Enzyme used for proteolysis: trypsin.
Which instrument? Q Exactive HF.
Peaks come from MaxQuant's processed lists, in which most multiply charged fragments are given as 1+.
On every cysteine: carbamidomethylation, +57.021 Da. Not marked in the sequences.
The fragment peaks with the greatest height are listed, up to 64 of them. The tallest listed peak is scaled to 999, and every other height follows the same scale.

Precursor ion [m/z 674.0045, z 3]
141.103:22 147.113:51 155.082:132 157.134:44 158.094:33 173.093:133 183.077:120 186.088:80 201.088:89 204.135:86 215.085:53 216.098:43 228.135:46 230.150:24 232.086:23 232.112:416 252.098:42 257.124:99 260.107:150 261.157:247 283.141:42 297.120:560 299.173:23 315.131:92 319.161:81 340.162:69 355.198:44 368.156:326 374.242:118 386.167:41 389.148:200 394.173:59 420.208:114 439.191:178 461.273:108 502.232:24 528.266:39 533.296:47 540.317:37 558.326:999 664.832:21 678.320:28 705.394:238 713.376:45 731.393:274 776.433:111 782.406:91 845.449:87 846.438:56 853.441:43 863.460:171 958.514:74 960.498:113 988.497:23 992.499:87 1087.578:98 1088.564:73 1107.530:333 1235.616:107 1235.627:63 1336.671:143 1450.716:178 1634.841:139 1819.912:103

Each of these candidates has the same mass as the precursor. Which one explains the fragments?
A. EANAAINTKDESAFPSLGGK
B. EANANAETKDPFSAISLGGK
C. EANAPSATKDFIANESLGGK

The answer is EANAAINTKDESAFPSLGGK, option A. Match counts for b and y ions: 21 for A, 11 for B and 11 for C.

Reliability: 0.99
Assignments:
147.113  y(1)
158.094  internal-AN-CO
173.093  a(2)
183.077  b(2)-H2O
186.088  internal-AN
201.088  b(2)
204.135  y(2)
216.098  internal-NT
228.135  internal-IN
230.150  internal-TK
257.124  internal-ANA
261.157  y(3)
297.120  b(3)-H2O
299.173  internal-AIN
315.131  b(3)
355.198  internal-PSLG
368.156  b(4)-H2O
374.242  y(4)
386.167  b(4)
439.191  b(5)-H2O
461.273  y(5)
540.317  y(6)-H2O
558.326  y(6)
705.394  y(7)
776.433  y(8)
782.406  y(15)++
845.449  y(9)-H2O
846.438  y(9)-NH3
853.441  y(17)++
863.460  y(9)
992.499  y(10)
1107.530  y(11)
1235.627  y(12)
1336.671  y(13)
1450.716  y(14)
1634.841  y(16)
1819.912  y(18)